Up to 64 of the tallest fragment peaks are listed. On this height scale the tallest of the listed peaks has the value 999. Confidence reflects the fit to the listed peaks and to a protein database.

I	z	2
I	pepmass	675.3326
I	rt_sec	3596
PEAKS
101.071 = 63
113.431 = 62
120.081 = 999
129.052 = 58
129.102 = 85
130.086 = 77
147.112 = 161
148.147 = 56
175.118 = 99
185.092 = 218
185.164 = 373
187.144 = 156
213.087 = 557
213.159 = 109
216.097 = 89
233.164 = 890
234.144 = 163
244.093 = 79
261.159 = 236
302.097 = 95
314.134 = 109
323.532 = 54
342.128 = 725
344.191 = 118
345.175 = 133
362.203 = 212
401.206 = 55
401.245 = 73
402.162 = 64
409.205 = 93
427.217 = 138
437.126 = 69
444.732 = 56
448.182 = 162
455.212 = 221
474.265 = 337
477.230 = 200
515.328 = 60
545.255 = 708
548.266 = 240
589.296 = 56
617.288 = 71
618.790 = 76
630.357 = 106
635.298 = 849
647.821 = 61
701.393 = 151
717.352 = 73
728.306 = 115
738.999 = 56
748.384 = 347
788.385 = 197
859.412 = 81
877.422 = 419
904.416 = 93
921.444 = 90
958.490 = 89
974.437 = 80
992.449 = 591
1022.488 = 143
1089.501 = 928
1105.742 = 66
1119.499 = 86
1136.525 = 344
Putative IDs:
#1 LFPDEISADQSK	99%
Chemical formula: C59H92N14O22
Theoretical neutral mass: 1348.6511 Da
Precursor error: -0.3 ppm
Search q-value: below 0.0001
Measured neutral mass: 1348.651 Da
Residues the ladder does not order: none
Matched peaks: 120.081 [Imm-F], 1089.501 [y10+], 233.164 [a2+], 635.298 [y6+], 342.128 [int. PDE], 545.255 [y10++], 992.449 [y9+], 213.087 [int. PD], 877.422 [y8+], 748.384 [y7+], 548.266 [y5+], 261.159 [b2+], 455.212 [int. PDEI], 185.092 [int. PD-CO], 362.203 [y3+], 477.230 [y4+], 234.144 [y2+], 147.112 [y1+], 345.175 [y3-NH3+], 344.191 [y3-H2O+], 216.097 [int. QS], 129.102 [y1-H2O+], 859.412 [y8-H2O+], 974.437 [y9-H2O+], 244.093 [int. DQ], 130.086 [y1-NH3+], 618.790 [y11++], 617.288 [y6-H2O+], 402.162 [int. SADQ], 101.071 [Imm-Q], 401.206 [int. EISA]

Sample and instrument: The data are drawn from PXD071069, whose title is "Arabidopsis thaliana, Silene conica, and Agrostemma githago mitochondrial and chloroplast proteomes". Experimental condition: organism: Arabidopsis thaliana; strain: Col-0; material: purified chloroplasts from rosette leaves; time: about 9 weeks after sowing; medium: potting mix, short day (10 h light); extract: PreOmics iST lysis, S-trap tryptic digest. Enzymatic digestion was performed using trypsin. Data were collected with HCD fragmentation on Q Exactive HF.